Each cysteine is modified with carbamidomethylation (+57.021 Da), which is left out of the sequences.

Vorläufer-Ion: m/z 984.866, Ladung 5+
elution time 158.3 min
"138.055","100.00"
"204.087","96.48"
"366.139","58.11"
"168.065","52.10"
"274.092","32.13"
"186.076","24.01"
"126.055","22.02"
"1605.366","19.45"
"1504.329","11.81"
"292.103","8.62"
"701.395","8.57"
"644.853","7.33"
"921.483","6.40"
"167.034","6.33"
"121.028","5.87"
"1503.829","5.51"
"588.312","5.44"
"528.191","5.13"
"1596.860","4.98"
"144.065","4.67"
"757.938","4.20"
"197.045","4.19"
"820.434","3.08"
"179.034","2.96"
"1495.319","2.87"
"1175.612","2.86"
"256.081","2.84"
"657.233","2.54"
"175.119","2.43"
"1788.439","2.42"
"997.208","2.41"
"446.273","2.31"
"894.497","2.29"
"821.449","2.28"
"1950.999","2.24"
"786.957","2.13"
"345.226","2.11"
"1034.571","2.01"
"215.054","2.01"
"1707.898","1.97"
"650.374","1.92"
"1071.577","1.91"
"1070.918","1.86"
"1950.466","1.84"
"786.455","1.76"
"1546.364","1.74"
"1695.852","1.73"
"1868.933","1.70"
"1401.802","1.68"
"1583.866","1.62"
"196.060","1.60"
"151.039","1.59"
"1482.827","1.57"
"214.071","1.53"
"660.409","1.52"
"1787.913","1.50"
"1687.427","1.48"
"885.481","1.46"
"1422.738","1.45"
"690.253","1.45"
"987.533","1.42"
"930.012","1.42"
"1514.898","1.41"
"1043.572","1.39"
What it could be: no reliable match

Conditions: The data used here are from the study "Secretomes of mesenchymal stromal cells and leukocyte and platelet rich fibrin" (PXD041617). The biological material was derived from Homo sapiens. The sample: material: L-PRF conditioned medium; extract: conditioned medium, 3 kDa ultrafiltration. enzyme=trypsin. Which instrument and fragmentation? LTQ Orbitrap Elite and HCD.